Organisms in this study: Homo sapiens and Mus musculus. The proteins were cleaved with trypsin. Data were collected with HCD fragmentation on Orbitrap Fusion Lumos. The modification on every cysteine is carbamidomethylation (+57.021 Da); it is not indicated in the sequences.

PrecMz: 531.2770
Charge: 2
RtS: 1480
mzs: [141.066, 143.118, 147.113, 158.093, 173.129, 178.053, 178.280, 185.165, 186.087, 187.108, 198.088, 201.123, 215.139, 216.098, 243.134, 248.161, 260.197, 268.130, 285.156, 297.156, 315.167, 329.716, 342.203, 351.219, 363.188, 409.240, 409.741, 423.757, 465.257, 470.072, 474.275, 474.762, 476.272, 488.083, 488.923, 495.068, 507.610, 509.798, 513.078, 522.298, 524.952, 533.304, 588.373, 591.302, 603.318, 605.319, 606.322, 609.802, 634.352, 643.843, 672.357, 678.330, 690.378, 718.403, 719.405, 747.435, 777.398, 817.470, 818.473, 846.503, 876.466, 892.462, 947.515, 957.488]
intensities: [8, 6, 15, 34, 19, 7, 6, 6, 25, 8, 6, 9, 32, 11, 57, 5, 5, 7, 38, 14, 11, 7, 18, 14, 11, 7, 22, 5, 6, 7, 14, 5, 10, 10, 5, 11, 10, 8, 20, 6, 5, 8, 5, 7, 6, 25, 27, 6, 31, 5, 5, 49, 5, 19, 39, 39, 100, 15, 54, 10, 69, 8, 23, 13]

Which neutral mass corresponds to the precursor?
1060.539 Da = 2 × (m/z − 1.00728).

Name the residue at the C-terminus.
Lysine, i.e. K.

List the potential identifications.
NAVVSDLSEK
How sure: firm

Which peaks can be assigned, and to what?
{"147.113": "y1", "158.093": "a2", "186.087": "b2", "268.130": "b3-NH3", "285.156": "b3", "363.188": "y3", "476.272": "y4", "591.302": "y5", "678.330": "y6", "777.398": "y7", "876.466": "y8"}